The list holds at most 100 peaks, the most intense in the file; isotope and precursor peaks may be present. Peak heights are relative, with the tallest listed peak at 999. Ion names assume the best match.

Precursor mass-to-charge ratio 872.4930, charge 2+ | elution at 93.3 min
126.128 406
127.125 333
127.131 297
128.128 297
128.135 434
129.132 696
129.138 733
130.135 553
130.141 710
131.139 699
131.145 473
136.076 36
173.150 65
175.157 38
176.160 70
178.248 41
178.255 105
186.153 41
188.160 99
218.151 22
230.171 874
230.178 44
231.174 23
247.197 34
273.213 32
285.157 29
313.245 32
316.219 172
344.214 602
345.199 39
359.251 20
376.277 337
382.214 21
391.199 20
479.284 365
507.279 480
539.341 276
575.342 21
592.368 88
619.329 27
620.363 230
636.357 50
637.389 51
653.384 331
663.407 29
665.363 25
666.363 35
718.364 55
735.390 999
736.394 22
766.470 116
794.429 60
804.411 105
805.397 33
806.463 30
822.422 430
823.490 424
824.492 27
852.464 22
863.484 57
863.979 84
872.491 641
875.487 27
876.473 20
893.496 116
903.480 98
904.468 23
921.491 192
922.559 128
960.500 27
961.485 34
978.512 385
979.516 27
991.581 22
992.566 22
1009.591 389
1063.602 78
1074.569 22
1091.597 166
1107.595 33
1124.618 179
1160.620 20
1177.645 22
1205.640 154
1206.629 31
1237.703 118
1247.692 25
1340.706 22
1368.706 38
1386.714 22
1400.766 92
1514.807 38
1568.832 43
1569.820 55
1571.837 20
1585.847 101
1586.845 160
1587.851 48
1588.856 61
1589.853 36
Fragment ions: 376.277 y1 | 539.341 y2 | 653.384 y3 | 766.470 y4 | 823.490 y5 | 922.559 y6 | 1009.591 y7 | 1124.618 y8 | 1237.703 y9 | 1400.766 y10 | 344.214 b1 | 507.279 b2 | 620.363 b3 | 735.390 b4 | 822.422 b5 | 921.491 b6 | 978.512 b7 | 1091.597 b8 | 1205.640 b9 | 1368.706 b10 | 359.251 y1-NH3 | 636.357 y3-NH3 | 806.463 y5-NH3 | 991.581 y7-H2O | 992.566 y7-NH3 | 1107.595 y8-NH3 | 718.364 b4-NH3 | 804.411 b5-H2O | 805.397 b5-NH3 | 903.480 b6-H2O | 904.468 b6-NH3 | 960.500 b7-H2O | 961.485 b7-NH3 | 1074.569 b8-NH3 | 316.219 a1 | 479.284 a2 | 592.368 a3 | 794.429 a5 | 893.496 a6 | 1063.602 a8 | 1177.645 a9 | 1340.706 a10 | 863.484 precursor-H2O²⁺ | 863.979 precursor-NH3²⁺ | 872.491 precursor²⁺ | 285.157 internal GLN | 391.199 internal LNY | 136.076 imm Y | 230.171 intact tag | 126.128 reporter ion | 127.125 reporter ion | 127.131 reporter ion | 128.128 reporter ion | 128.135 reporter ion | 129.132 reporter ion | 129.138 reporter ion | 130.135 reporter ion | 130.141 reporter ion | 131.139 reporter ion | 131.145 reporter ion | 231.174 intact tag isotope | 736.394 b4 isotope | 824.492 y5 isotope | 979.516 b7 isotope
Ranked matches:
#1 (+229.16)-NYLDSVGLNYK(+229.16) [0.99]
Modifications: a TMT 6/10/11-plex tag on the N-terminus and a TMT 6/10/11-plex tag on K11; Elemental formula: C74[13C]8H128N16[15N]2O23; Theoretical neutral mass: 1742.9609 Da; Mass error: +6.1 ppm; Bonds covered: 10 of 10

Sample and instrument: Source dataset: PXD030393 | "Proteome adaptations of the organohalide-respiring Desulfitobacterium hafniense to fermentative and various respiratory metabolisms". Sample from Desulfitobacterium hafniense DCB-2. Experimental condition: strain: DCB-2; material: cells; extract: OFF-Gel peptide fraction; fraction: 03. The enzyme used for digestion was trypsin. Peptides were fragmented with HCD and the spectra were recorded on Orbitrap Fusion Lumos.